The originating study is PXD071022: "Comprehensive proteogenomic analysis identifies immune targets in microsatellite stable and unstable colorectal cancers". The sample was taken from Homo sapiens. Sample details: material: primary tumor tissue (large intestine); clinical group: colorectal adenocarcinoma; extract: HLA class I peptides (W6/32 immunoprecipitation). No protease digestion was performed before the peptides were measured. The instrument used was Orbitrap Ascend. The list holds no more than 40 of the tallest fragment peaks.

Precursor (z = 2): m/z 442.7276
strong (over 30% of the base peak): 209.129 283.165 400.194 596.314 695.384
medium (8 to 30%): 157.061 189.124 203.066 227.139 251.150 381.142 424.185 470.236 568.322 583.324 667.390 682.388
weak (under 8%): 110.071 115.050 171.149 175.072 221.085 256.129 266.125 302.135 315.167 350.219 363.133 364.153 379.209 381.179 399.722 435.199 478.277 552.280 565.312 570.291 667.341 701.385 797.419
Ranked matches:
1. SDVIHQSV	90%
Mods: none
Molecular formula: C37H61N11O14
Precursor mass error: +0.8 ppm
Matched intensity: 15%
Protein's organism: Homo sapiens
Annotated peaks: 470.236: y4 | 583.324: y5 | 682.388: y6 | 797.419: y7 | 203.066: b2 | 302.135: b3 | 552.280: b5 | 315.167: y3-H2O | 565.312: y5-H2O | 175.072: a2 | 110.071: immonium H
Probable second peptide in the scan: SPAKGEPSL [z=2] - 256.129: b3 | 570.291: b6 | 667.341: b7 | 701.385: y7